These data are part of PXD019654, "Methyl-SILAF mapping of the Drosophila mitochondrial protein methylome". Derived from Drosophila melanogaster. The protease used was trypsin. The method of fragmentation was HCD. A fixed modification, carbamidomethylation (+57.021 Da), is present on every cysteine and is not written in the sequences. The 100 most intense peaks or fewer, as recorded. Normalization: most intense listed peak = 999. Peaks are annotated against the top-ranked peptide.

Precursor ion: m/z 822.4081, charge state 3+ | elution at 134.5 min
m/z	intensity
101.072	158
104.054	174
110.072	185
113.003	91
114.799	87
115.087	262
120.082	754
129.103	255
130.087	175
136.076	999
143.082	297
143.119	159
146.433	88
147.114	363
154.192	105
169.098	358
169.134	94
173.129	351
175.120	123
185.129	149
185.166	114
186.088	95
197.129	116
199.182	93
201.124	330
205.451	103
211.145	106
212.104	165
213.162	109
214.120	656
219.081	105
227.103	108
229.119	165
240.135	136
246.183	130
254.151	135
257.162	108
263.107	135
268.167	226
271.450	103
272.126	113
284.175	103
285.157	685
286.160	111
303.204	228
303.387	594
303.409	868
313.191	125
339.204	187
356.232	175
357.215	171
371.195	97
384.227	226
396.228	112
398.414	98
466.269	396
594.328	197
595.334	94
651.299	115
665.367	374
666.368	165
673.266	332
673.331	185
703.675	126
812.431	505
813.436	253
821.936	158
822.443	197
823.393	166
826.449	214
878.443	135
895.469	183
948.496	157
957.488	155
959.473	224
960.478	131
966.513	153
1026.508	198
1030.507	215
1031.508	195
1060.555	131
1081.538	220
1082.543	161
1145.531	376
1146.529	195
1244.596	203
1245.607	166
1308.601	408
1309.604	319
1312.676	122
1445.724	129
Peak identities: y1 +K at 147.11, y2 +V at 246.18, y3 +G at 303.20, y4 +Y at 466.27, y5 +Q at 594.33, y6 +A at 665.37, y7 +F at 812.43, y8 +M[Oxidation] at 959.47, y9 +A at 1030.51, y10 +D at 1145.53, y11 +Y at 1308.60, b2 +AA at 143.08, b3 +A at 214.12, b4 +A at 285.16, b5 +V at 384.23, b10 at 826.45, b11 +M at 957.49, y1-H2O at 129.10, y1-NH3 at 130.09, y8-CH4SO at 895.47, y9-CH4SO at 966.51, y10-CH4SO at 1081.54, y11-CH4SO at 1244.60, b12-H2O at 1026.51, a2 at 115.09, a4 at 257.16, a5 at 356.23, int SL-CO at 173.13, int GQ at 186.09, int SL at 201.12, int MS at 219.08, int AAAV at 313.19, imm(Q) at 101.07, imm(M) at 104.05, imm(F) at 120.08, imm(Y) at 136.08, b4 M+1 at 286.16, y5 M+1 at 595.33, y6 M+1 at 666.37, y7 M+1 at 813.44, y8 M+1 at 960.48, y9 M+1 at 1031.51, y10-CH4SO M+1 at 1082.54, y10 M+1 at 1146.53, y11-CH4SO M+1 at 1245.61, y11 M+1 at 1309.60
Ranking:
* AAAAVGQSGLMSLYDAM[Oxidation]FAQYGVK | 90%
Elemental formula: C109H169N27O34S2
Mass error: +10.5 ppm
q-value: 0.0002
From protein: Delta-1-pyrroline-5-carboxylate synthase (P5CS, Q9VNW6)
Organism: Drosophila melanogaster
Observed mass: 2464.202 Da